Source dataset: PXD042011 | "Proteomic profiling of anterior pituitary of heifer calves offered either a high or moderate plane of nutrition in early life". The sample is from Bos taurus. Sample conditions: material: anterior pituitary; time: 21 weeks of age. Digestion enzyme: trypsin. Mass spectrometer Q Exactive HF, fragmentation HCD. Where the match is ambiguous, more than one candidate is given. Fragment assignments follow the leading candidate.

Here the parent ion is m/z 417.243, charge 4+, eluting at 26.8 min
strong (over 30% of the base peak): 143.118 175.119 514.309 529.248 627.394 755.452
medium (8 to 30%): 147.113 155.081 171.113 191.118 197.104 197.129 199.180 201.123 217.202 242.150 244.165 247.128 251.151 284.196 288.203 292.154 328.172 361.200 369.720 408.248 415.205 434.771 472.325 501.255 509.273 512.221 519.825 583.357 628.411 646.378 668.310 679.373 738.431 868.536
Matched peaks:
  147.113 y1 +K
  244.165 y2 +P
  514.309 y4 +NR
  627.394 y5 +L
  755.452 y6 +Q
  868.536 y7 +I
  434.771 y7^2
  519.825 y9^2 +GL
  328.172 b3 +GRN
  415.205 b4 +S
  529.248 b5 +N
  738.431 y6-17
  369.720 y6-17^2
  197.104 b2-17
  512.221 b5-17
  668.310 b7-17
  501.255 a5
  143.118 int. GL-28
  171.113 int. GL
  242.150 int. IQ
  284.196 int. GLI
Best hit: GRNSNVGLIQLNRPK
Conf.: 99%
Runners-up: none
Mods: none | Molecular formula: C70H124N26O21 | Matched intensity: 66% | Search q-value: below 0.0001 | Observed mass: 1664.943 Da